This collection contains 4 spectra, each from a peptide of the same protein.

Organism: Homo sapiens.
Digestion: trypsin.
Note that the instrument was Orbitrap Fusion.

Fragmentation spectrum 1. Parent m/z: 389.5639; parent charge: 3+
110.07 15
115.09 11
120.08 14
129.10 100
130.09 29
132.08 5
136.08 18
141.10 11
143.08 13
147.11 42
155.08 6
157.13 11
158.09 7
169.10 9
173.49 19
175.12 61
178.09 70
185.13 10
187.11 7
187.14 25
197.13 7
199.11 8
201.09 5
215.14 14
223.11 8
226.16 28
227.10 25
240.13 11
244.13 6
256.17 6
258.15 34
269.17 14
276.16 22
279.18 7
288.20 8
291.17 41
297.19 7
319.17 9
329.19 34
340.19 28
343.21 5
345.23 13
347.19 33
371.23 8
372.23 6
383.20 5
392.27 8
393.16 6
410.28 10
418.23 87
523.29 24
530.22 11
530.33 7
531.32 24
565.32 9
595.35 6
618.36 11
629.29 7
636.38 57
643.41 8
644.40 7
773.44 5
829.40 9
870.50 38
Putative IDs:
1. APKPELIAAEK | confident
Marked peaks: y1-H2O (129.10) | y1-NH3 (130.09) | a2 (141.10) | y1 (147.11) | b2 (169.10) | int IAA (256.17) | y2-H2O (258.15) | y2 (276.16) | b3-H2O (279.18) | b3 (297.19) | int PEL (340.19) | y3 (347.19) | y4 (418.23) | b5 (523.29) | y5 (531.32) | int PELIAA (595.35) | b6-H2O (618.36) | b6 (636.38) | y6 (644.40) | y7 (773.44) | y8 (870.50)

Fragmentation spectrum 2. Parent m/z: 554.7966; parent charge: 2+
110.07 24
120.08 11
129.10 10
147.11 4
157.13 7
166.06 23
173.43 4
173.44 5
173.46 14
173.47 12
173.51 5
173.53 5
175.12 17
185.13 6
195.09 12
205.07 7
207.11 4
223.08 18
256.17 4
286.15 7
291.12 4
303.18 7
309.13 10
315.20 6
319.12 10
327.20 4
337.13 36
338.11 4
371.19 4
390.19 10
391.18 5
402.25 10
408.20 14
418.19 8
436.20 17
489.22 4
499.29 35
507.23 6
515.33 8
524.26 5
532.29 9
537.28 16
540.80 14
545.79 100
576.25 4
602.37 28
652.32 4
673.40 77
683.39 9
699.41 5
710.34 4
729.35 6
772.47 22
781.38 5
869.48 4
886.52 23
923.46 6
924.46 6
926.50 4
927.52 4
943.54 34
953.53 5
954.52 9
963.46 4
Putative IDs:
1. [Formyl]-HGNVASLVQR | probable
Marked peaks: imm. H (110.07) | b1 (166.06) | y1 (175.12) | a2 (195.09) | b2-H2O (205.07) | b2 (223.08) | y2-NH3 (286.15) | y2 (303.18) | a3 (309.13) | b3-H2O (319.12) | b3 (337.13) | y3 (402.25) | a4 (408.20) | b4-H2O (418.19) | b4 (436.20) | b5-H2O (489.22) | b5 (507.23) | y4 (515.33) | p-H2O 2+ (545.79) | b6-H2O (576.25) | y5 (602.37) | y6 (673.40) | y7 (772.47) | y8-NH3 (869.48) | y8 (886.52) | y9-NH3 (926.50) | y9 (943.54)

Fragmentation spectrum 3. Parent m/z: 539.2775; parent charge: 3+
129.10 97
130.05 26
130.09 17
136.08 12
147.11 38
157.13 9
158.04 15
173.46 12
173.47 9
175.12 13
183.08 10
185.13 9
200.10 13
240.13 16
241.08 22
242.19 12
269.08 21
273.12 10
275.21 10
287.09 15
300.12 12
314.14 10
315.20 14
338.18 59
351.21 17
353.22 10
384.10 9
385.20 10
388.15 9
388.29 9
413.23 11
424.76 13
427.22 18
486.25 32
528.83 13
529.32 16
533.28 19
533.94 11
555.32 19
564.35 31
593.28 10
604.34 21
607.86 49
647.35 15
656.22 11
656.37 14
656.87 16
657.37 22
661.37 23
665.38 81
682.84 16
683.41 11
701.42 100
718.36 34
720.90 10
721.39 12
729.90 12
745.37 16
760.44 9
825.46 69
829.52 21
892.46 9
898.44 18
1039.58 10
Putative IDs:
1. [Formyl]-EEDSANLKPSELKK | probable
Marked peaks: y1-H2O (129.10) | a1 (130.05) | y1-NH3 (130.09) | y1 (147.11) | b1 (158.04) | int LK (242.19) | b2-H2O (269.08) | int SAN (273.12) | y2 (275.21) | b2 (287.09) | int PSE (314.14) | y6 2+ (351.21) | b3-H2O (384.10) | int DSAN (388.15) | y3 (388.29) | int PSEL (427.22) | y9 2+ (528.83) | p-H2O 3+ (533.28) | int PSELK (555.32) | y10 2+ (564.35) | y11 2+ (607.86) | b6-H2O (656.22) | y12-H2O 2+ (656.37) | y12-NH3 2+ (656.87) | y12-NH3 2+ 13C (657.37) | y12 2+ (665.38) | y6-H2O (683.41) | y6 (701.42) | y13-H2O 2+ (720.90) | y13-NH3 2+ (721.39) | y13 2+ (729.90) | y7 (829.52)

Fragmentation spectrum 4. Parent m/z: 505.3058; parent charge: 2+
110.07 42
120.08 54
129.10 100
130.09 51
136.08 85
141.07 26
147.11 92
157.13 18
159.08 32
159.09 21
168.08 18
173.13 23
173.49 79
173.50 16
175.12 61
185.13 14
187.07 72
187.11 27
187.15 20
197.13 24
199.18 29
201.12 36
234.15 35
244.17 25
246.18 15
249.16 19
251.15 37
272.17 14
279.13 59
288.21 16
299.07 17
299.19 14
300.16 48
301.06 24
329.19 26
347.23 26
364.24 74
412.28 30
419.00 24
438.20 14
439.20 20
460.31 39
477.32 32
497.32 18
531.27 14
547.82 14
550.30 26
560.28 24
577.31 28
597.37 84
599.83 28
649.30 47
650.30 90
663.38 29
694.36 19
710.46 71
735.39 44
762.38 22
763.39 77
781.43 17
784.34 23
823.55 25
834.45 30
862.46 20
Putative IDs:
1. GEIIHLISK | confident
Marked peaks: imm. H (110.07) | y1-H2O (129.10) | y1-NH3 (130.09) | y1 (147.11) | a2 (159.08) | b2 (187.07) | y2 (234.15) | y5 2+ (299.19) | b3 (300.16) | y3 (347.23) | int IIH (364.24) | y7 2+ (412.28) | y4 (460.31) | int IIHL (477.32) | b5 (550.30) | y5 (597.37) | b6 (663.38) | y6 (710.46) | y7 (823.55)

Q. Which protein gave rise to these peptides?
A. CD2-associated protein (CD2AP, Q9Y5K6).

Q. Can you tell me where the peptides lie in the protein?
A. HGNVASLVQR (75-84), GEIIHLISK (293-301), APKPELIAAEK (349-359), EEDSANLKPSELKK (524-537).

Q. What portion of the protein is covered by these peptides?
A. 44 out of 639 residues (7%).